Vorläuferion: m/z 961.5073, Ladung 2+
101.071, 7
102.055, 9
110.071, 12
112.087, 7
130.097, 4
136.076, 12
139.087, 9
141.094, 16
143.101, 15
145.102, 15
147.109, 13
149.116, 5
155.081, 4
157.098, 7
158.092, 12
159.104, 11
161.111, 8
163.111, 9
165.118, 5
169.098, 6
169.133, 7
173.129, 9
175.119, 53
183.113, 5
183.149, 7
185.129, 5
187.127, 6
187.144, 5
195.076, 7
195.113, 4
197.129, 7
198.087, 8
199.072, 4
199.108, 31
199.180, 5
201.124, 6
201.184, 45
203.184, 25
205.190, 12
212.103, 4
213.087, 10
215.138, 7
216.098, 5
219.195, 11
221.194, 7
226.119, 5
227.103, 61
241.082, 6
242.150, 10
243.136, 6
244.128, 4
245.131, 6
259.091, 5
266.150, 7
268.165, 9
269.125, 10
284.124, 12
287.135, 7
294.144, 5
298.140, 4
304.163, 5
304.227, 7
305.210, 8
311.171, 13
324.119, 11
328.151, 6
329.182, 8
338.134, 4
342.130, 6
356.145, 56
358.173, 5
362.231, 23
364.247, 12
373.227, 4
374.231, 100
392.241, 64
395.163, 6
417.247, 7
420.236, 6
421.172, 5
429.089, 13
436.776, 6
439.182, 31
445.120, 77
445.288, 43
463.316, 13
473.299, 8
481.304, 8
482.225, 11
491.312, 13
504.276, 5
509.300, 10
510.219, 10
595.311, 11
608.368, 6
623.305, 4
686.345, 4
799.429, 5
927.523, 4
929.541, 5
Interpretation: [+304.2054]-SVPEEM[+15.9949]ALLQSLER - 0.90
Mods: an iTRAQ 8-plex tag on the N-terminus and oxidation on M6; Elemental formula: C75[13C]7H140N21[15N]O28S; Theoretical neutral mass: 1921.0133 Da; Error: -6.9 ppm; Share of listed intensity explained: 18%; Cleavages seen: 7 of 13; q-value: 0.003; Source protein: Leucine rich repeat containing 40 (Lrrc40, A0A8I6GL58); Measured neutral mass: 1921.000 Da; Residues whose order the peaks leave open: P3-M6, A7-Q10
Ions assigned: y1 +R 175.119; y2 +E 304.163; y3 +L 417.247; y4 +S 504.276; y8 929.541; b1 +[+304.2054]-S 392.241; b2 +V 491.312; y1-NH3 158.092; y2-NH3 287.135; b2-H2O 473.299; a1 364.247; a2 463.316; imm Q 101.071; imm E 102.055; imm R-NH3 112.087; intact tag 305.210

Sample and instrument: The sample was taken from Rattus rattus. Sample conditions: material: INS-1E insulinoma cells; strain: INS-1E. For digestion, trypsin was used. Data were collected with HCD fragmentation on LTQ Orbitrap Velos.